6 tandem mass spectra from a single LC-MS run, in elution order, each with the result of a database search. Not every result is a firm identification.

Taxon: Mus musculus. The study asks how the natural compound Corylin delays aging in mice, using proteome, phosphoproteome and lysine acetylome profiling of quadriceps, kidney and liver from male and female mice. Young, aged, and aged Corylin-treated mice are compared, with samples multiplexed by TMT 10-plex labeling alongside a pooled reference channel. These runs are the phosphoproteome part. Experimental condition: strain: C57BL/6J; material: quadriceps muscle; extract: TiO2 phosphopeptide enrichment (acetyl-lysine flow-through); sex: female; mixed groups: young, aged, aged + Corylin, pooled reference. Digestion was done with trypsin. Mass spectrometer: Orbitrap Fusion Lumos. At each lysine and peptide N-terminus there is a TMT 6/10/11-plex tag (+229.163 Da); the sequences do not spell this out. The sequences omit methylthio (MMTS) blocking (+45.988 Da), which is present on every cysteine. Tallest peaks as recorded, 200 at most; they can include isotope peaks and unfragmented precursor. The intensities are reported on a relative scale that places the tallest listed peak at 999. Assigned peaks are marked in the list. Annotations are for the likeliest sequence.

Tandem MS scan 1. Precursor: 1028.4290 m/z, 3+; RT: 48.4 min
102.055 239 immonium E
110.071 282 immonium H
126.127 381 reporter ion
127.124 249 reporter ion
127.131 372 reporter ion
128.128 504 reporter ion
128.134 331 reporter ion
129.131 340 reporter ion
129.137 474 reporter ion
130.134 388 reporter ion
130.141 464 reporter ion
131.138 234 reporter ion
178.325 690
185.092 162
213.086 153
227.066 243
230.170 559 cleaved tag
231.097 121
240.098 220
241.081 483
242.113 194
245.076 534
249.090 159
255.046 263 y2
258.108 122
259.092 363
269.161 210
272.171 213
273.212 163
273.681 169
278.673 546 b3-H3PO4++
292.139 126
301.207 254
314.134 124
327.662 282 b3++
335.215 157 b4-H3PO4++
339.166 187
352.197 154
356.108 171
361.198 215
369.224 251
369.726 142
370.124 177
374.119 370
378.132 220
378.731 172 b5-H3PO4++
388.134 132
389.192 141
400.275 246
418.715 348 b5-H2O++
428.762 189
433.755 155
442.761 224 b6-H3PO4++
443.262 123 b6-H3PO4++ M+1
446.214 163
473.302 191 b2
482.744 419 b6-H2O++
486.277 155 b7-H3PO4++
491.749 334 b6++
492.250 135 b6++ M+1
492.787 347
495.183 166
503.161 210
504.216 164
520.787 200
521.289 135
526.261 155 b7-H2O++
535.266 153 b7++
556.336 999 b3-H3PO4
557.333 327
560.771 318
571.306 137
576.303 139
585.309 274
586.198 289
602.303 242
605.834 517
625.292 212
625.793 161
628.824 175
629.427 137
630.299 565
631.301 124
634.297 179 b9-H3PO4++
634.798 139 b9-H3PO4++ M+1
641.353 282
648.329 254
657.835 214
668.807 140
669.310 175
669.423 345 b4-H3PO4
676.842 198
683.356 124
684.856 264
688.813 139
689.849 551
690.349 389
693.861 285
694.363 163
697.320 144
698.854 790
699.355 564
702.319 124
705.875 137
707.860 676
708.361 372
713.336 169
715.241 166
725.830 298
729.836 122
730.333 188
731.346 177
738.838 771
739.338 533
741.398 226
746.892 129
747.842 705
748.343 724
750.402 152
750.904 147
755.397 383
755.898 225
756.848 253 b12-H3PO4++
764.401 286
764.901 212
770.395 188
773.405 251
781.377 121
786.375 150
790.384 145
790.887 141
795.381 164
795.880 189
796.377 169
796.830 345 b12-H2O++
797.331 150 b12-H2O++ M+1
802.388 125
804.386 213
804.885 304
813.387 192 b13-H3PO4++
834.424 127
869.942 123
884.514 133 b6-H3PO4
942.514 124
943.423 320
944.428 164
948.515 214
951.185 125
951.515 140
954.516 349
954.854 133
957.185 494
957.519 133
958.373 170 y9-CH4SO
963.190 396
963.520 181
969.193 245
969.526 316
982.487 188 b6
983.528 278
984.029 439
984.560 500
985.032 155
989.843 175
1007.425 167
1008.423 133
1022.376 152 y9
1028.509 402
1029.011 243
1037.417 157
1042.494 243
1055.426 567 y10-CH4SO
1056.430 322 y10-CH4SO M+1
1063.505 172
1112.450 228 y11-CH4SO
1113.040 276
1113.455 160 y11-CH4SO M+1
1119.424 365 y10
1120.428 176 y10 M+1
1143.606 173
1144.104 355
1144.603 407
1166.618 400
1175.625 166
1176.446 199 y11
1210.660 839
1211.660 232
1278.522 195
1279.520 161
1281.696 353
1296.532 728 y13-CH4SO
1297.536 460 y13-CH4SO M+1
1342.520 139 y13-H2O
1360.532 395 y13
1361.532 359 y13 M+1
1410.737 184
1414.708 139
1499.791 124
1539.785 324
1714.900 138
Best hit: SRT(ph)LSQSS(ph)ESGTLPSGPPGHTM(ox)EVSC 40%; or SRT(ph)LSQS(ph)SESGTLPSGPPGHTM(ox)EVSC 20%; or S(ph)RTLSQSS(ph)ESGTLPSGPPGHTM(ox)EVSC 10%; or S(ph)RTLSQS(ph)SESGTLPSGPPGHTM(ox)EVSC 5%; or none of these 25%
Too few site-determining ions to place the modification firmly.

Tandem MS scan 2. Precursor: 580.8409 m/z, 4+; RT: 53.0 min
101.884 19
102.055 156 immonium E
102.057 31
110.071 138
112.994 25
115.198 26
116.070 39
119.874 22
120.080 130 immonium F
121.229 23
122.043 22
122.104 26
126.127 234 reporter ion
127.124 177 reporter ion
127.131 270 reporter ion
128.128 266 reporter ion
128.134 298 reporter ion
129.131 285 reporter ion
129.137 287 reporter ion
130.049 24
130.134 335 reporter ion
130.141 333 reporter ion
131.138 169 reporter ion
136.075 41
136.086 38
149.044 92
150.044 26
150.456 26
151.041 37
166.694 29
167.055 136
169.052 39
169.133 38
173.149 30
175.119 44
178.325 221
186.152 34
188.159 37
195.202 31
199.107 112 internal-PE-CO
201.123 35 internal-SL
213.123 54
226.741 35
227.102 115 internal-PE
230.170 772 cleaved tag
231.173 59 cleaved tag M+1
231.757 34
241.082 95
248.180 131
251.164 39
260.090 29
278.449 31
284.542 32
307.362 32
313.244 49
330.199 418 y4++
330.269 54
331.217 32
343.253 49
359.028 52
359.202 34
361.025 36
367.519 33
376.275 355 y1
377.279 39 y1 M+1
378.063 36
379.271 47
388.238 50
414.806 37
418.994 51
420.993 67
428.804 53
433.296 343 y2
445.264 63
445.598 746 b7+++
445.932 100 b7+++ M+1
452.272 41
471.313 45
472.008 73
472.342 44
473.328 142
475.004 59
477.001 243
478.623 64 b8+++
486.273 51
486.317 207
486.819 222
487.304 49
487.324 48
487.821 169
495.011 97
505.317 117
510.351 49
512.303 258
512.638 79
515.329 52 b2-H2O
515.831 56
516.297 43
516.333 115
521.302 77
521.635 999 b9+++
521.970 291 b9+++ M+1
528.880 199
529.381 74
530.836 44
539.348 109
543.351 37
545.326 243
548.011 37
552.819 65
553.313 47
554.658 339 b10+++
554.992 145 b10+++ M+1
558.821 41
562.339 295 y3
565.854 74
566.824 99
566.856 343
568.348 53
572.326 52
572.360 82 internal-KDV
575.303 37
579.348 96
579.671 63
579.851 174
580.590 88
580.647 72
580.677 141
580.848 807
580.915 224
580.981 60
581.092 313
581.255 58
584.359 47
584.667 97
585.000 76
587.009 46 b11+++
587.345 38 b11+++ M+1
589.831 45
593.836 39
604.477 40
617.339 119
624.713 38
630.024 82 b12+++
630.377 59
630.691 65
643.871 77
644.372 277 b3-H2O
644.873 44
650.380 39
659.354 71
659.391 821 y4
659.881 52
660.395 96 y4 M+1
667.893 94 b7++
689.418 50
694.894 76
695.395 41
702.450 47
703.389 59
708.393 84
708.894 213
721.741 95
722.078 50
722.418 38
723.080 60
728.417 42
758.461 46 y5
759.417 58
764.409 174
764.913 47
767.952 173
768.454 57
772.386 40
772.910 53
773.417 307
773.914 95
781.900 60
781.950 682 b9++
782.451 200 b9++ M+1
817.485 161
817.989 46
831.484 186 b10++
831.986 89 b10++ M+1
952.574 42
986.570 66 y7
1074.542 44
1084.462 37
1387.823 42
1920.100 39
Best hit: FRESLKDVEVPEGK 85%; or none of these 15%
Calculated monoisotopic mass: 2319.3407 Da | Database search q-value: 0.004 | Stretches of unproven order: F1-D7

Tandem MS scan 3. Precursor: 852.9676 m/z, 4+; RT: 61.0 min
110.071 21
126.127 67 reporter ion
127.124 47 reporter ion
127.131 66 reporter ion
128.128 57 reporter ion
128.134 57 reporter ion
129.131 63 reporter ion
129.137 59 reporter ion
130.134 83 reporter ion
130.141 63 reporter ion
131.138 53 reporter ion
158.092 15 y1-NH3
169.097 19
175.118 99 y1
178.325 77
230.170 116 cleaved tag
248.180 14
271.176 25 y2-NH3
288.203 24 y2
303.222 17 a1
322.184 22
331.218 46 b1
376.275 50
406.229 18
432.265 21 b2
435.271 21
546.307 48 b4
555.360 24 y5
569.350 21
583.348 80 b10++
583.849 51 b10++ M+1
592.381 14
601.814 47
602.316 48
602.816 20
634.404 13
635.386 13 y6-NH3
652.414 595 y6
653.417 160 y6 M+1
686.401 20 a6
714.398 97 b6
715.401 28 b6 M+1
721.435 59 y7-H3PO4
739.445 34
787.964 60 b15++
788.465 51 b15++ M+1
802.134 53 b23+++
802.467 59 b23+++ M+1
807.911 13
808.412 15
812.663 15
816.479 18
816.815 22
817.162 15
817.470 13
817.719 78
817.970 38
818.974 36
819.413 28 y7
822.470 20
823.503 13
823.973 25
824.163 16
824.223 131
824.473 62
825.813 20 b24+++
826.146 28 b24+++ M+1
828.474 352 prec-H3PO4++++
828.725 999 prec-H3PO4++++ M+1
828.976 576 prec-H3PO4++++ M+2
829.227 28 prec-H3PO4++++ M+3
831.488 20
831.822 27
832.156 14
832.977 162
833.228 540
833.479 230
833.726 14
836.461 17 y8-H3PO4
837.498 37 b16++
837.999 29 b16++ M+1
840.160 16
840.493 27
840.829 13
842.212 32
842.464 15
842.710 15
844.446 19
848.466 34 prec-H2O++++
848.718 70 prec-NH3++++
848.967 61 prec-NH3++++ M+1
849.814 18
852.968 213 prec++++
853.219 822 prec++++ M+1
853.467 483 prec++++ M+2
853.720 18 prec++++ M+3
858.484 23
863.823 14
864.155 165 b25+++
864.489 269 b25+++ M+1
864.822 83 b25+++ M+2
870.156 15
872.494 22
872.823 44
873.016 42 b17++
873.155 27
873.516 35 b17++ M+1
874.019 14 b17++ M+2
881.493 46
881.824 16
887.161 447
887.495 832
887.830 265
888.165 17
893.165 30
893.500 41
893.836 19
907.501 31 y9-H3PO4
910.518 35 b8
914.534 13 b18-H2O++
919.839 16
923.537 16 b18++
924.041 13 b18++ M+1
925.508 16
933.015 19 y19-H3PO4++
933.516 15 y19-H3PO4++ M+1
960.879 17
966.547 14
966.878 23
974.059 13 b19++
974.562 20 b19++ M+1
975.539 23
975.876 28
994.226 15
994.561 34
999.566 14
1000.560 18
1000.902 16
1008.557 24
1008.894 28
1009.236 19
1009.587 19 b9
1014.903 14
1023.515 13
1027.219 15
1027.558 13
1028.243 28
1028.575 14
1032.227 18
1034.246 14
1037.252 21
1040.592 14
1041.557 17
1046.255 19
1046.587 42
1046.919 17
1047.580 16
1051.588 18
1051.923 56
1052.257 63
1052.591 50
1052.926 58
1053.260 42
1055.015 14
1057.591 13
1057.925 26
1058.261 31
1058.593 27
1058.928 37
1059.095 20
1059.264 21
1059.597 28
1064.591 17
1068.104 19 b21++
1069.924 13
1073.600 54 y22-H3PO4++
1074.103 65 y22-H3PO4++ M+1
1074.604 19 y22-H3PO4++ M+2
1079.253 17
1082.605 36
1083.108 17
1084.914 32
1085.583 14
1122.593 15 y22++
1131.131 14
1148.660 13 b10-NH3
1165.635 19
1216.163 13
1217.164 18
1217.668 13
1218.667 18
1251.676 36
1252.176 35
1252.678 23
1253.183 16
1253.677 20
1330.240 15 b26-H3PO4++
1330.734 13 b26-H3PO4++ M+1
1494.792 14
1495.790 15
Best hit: TTGGPAPVVRPAIAGVATTTSLRADS(ph)PPAVIR 80%; or TTGGPAPVVRPAIAGVATTTS(ph)LRADSPPAVIR 10%
Too few site-determining ions to place the modification firmly.

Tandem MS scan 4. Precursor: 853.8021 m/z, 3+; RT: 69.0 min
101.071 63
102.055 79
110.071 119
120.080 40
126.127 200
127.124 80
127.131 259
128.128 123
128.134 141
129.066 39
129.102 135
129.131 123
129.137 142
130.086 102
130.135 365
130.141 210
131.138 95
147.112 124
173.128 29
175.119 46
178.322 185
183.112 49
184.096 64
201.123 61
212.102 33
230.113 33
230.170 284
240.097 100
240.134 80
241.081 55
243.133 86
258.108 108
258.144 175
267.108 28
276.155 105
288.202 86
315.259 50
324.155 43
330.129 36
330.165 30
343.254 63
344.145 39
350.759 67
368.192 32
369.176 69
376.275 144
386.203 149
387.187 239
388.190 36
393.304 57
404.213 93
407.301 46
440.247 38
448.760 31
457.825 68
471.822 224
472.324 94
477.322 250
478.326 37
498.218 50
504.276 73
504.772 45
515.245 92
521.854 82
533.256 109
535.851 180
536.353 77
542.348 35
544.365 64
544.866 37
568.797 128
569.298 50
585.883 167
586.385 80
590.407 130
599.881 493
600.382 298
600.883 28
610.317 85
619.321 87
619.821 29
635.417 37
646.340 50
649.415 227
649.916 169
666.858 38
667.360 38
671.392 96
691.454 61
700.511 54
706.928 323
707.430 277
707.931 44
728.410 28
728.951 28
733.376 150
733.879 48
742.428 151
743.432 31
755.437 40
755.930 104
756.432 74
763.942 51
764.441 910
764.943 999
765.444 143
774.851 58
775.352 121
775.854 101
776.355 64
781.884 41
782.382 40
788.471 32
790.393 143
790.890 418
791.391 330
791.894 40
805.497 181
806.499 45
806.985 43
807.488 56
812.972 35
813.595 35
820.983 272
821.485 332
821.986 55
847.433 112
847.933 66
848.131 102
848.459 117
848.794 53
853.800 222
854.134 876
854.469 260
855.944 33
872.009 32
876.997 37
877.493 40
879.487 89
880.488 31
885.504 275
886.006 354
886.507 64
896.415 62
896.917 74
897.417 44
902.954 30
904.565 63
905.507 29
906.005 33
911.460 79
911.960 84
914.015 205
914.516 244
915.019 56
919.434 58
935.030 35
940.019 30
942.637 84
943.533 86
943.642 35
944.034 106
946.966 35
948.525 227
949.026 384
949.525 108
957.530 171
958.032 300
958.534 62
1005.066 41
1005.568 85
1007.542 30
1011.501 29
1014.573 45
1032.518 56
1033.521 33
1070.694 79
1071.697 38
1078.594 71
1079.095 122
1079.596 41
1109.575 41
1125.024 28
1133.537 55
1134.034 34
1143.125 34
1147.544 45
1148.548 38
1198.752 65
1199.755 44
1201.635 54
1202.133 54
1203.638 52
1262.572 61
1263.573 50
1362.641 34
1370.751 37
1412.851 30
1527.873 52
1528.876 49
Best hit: no peptide assigned

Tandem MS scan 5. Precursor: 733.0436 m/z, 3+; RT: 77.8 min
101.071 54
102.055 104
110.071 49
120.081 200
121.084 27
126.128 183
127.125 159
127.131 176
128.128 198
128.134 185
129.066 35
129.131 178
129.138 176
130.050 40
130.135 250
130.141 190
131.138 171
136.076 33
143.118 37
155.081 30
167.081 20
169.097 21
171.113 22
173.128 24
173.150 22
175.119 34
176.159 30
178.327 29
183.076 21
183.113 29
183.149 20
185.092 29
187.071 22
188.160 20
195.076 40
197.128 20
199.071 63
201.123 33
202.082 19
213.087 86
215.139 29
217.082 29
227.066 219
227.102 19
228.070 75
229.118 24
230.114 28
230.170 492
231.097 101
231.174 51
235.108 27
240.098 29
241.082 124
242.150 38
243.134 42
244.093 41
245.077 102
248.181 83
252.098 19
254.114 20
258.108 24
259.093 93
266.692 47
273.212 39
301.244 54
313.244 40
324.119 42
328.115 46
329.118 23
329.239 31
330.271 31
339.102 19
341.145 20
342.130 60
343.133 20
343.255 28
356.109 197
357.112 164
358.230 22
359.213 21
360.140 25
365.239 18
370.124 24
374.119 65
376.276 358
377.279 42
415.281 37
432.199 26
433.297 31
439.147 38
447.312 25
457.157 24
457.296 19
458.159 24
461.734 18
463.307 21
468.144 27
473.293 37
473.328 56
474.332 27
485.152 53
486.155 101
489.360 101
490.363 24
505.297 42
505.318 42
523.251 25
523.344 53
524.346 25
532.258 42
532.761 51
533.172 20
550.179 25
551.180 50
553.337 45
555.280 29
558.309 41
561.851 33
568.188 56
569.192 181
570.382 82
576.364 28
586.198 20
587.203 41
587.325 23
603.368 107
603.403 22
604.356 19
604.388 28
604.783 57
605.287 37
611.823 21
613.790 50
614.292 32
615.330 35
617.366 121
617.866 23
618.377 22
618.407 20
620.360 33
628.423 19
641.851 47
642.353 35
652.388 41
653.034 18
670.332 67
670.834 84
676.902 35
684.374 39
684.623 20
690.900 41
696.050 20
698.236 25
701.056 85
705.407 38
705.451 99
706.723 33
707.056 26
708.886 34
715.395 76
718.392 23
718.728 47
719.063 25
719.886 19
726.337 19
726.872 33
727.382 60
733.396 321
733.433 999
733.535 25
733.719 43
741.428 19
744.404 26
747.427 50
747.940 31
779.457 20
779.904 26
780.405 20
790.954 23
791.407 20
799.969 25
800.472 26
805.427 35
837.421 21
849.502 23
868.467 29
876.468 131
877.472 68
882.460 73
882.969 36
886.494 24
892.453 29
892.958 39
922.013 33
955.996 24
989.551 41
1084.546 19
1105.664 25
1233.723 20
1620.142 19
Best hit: no reliable match

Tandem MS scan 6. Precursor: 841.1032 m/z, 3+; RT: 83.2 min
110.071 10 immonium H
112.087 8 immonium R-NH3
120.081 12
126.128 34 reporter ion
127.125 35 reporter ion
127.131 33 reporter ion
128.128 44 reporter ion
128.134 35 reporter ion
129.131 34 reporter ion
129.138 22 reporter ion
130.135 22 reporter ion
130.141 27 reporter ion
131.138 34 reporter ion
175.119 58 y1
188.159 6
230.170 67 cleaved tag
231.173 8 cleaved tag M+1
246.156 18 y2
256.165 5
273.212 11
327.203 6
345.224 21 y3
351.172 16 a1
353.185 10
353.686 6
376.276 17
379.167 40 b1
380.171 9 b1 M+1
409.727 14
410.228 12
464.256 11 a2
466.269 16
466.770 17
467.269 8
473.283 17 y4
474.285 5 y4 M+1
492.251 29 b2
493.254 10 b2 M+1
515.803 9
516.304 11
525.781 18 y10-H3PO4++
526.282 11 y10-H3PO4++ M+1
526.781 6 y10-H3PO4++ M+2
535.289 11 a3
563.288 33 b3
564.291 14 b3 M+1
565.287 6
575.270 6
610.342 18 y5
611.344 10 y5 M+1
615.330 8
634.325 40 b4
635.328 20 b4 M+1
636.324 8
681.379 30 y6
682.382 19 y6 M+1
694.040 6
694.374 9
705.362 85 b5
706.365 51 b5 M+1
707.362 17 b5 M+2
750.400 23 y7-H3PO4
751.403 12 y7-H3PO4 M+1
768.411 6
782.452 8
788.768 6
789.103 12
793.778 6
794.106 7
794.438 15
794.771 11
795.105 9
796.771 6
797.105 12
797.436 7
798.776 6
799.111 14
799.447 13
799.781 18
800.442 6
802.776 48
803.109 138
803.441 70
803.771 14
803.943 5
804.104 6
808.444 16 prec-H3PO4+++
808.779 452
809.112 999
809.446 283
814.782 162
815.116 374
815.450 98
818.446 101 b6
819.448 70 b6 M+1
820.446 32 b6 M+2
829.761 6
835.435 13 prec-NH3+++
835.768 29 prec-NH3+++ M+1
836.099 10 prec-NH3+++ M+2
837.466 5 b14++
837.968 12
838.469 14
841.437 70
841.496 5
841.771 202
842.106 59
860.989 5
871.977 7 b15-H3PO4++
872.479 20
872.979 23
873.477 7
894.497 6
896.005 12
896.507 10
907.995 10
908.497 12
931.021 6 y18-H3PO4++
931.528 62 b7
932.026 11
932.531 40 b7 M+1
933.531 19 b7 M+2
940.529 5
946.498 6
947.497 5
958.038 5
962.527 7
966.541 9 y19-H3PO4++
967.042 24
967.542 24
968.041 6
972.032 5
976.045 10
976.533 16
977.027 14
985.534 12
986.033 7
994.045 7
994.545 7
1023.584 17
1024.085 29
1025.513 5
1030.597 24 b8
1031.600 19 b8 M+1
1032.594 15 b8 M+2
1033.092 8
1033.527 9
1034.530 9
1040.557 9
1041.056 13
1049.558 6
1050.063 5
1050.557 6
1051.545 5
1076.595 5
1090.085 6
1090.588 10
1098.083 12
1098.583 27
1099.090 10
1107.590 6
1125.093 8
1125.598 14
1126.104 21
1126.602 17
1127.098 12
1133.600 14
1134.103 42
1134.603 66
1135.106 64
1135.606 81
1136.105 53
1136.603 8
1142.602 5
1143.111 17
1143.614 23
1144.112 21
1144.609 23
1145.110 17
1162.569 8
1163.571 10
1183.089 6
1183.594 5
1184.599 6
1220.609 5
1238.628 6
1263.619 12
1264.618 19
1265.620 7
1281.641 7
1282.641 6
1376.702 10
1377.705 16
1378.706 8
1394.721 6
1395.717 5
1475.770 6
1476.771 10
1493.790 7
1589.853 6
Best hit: CLAAALIVLTESGRS(ph)AHQVAR 90%; or CLAAALIVLTES(ph)GRSAHQVAR 5%
Too few site-determining ions to place the modification firmly.
Calculated monoisotopic mass: 2520.2909 Da | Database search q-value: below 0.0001 | Stretches of unproven order: L9-R14